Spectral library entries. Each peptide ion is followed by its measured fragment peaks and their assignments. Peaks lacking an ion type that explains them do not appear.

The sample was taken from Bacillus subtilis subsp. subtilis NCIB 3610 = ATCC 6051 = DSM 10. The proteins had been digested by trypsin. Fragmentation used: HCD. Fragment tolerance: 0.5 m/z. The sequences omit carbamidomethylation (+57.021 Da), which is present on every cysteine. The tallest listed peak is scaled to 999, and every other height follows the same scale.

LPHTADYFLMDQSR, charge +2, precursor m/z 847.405
```
1175.45 (193) "y9 isotope"
1174.44 (382) "y9"
1060.39 (262) "y8 isotope"
1059.39 (656) "y8"
838.56 (243) "parent-H2O++"
790.95 (189) "y13++"
749.20 (233) "y6"
742.45 (537) "y12++"
637.22 (95) "y5 isotope"
636.17 (208) "y5"
505.25 (186) "y4"
390.99 (207) "y3 isotope"
390.12 (999) "y3"
348.21 (547) "b3"
330.20 (396) "b3-H2O"
262.14 (127) "y2"
245.03 (98) "y2-NH3"
211.12 (222) "b2"
```
Conf.: 0.99

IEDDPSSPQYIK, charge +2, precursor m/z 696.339
```
1150.39 (230) "y10 isotope"
1149.36 (322) "y10"
1034.42 (184) "y9"
920.44 (243) "y8 isotope"
919.33 (999) "y8"
822.30 (158) "y7"
735.31 (225) "y6"
649.27 (197) "y5 isotope"
648.25 (637) "y5"
460.29 (194) "y8++"
455.02 (158) "b4-H2O"
423.25 (165) "y3"
368.19 (545) "y6++"
358.12 (186) "b3"
243.11 (595) "b2"
225.14 (330) "b2-H2O"
215.15 (863) "a2"
```
Conf.: 0.99

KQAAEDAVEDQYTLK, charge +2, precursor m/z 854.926
```
942.37 (349) "b9"
845.95 (283) "parent-H2O++"
767.22 (250) "y6"
652.17 (494) "y5"
524.14 (373) "y4"
500.15 (262) "a5"
382.19 (390) "b4-NH3"
361.15 (335) "y3"
328.10 (308) "b3"
260.18 (480) "y2"
240.06 (999) "b2-NH3"
239.19 (540) "b2-H2O"
```
Conf.: 0.99